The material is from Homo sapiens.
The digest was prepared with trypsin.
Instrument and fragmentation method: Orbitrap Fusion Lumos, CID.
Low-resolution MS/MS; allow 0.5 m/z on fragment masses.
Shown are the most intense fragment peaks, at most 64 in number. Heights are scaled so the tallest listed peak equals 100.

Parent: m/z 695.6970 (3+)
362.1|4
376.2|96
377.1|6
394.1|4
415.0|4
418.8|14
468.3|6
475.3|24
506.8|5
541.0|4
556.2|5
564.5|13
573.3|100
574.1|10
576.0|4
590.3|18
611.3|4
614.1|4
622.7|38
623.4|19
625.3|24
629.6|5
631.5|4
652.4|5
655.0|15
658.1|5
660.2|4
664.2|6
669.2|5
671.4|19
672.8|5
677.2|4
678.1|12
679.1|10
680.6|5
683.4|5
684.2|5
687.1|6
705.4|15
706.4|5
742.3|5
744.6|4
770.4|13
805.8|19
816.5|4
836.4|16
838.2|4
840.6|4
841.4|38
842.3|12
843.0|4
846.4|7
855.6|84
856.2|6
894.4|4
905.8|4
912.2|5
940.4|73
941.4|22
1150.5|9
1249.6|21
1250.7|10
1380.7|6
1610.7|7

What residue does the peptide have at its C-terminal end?
Lysine, i.e. K.

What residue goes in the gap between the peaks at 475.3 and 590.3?
Observed 115.0, residue mass 115.0, matched to aspartate (D).

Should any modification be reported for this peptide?
Yep: a TMT 6/10/11-plex tag on K16.

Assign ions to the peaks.
376.2 -> y1 +K[TMT6plex], 475.3 -> y2 +V, 590.3 -> y3 +D, 705.4 -> y4 +D, 836.4 -> y5 +M, 418.8 -> y5^2, 468.3 -> y6^2 +V, 573.3 -> y8^2 +PL, 622.7 -> y9^2 +V, 744.6 -> y11^2 +GW, 394.1 -> b3 +MYV, 541.0 -> b4 +F, 841.4 -> b7 +GGW, 940.4 -> b8 +V, 1150.5 -> b10 +PL, 1249.6 -> b11 +V, 625.3 -> b11^2, 1380.7 -> b12 +M, 1610.7 -> b14 +DD, 805.8 -> b14^2, 855.6 -> b15^2 +V, 564.5 -> y8-H2O^2, 377.1 -> y1 isotope, 706.4 -> y4 isotope, 842.3 -> b7 isotope, 941.4 -> b8 isotope, 1250.7 -> b11 isotope

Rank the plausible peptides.
* MYVFGGWVPLVMDDVK[TMT6plex]: 99%

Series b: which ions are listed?
b3, b4, b7, b8, b10, b11, b12, b14 and b15.

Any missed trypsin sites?
Count: 0.

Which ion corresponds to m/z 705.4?
For m/z 705.4, the assignment is y4: the last 4 residues (DDVK), charge 1+.

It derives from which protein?
Host cell factor 1 (HCFC1, P51610), residues 267 to 282.